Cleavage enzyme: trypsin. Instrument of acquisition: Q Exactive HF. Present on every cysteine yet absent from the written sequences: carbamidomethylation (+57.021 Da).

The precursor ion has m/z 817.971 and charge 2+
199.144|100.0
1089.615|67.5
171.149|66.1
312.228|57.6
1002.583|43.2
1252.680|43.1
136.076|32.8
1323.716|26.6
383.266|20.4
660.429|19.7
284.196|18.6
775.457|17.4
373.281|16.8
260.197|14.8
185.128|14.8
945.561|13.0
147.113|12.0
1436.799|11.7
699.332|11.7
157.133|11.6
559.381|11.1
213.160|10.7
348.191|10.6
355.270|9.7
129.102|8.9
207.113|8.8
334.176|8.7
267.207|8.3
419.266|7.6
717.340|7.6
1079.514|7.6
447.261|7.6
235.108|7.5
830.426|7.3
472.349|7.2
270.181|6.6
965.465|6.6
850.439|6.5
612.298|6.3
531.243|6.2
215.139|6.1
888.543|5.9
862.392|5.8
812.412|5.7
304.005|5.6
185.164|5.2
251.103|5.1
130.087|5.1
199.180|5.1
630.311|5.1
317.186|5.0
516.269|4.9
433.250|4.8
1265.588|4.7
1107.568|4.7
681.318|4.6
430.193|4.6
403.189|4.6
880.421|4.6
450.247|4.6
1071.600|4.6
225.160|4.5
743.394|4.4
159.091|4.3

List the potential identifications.
1. VVLAYSGGLDTSVILK (prob. 99%)

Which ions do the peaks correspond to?
y1 at 147.113; y2 at 260.197; y3 at 373.281; y4 at 472.349; y5 at 559.381; y6 at 660.429; y7 at 775.457; y8 at 888.543; y9 at 945.561; y10 at 1002.583; y11 at 1089.615; y12 at 1252.680; y13 at 1323.716; y14 at 1436.799; b2 at 199.144; b3 at 312.228; b4 at 383.266; y1-H2O at 129.102; y1-NH3 at 130.087; y3-H2O at 355.270; y11-H2O at 1071.600; a2 at 171.149; int LA-CO at 157.133; int LA at 185.128; int VL-CO at 185.164; int AY-CO at 207.113; int VL at 213.160; int AY at 235.108; int YS at 251.103; int VLA at 284.196; int LAY at 348.191; int VLAY at 447.261; imm Y at 136.076

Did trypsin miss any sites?
No.

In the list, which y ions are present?
y1, y2, y3, y4, y5, y6, y7, y8, y9, y10, y11, y12, y13 and y14.

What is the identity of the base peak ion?
The identity of the m/z 199.144 peak is b2: the first 2 residues (VV), charge 1+.

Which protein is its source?
Argininosuccinate synthase (argG, A0AAI8MPP7), residues 6 to 21.